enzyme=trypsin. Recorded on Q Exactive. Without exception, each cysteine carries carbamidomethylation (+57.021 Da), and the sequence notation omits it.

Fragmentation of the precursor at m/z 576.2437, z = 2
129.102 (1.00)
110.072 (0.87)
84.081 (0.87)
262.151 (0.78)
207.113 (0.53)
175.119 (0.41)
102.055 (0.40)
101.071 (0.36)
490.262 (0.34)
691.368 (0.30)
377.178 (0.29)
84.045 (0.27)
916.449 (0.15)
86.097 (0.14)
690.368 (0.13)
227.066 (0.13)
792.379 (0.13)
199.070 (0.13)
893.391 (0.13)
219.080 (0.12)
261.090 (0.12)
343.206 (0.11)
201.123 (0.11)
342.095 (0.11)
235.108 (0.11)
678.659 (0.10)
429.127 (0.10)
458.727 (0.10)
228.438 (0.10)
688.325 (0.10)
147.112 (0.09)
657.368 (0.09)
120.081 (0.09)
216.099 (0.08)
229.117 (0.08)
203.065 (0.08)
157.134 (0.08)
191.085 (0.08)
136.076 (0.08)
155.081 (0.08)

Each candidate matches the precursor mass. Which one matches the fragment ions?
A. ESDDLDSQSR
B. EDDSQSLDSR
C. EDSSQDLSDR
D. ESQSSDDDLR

Candidate B: EDDSQSLDSR. In terms of matched b and y ions, the counts are 2 for A, 5 for B, 3 for C and 1 for D.

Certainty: 0.99
Peak labels: y1 +R at 175.119 | y2 +S at 262.151 | y3 +D at 377.178 | y4 +L at 490.262 | y7 +SQS at 792.379 | y6-NH3 at 688.325 | b2-H2O at 227.066 | b3-H2O at 342.095 | b4-H2O at 429.127 | a1 at 102.055 | imm E-H2O at 84.045 | imm L/I at 86.097 | imm Q at 101.071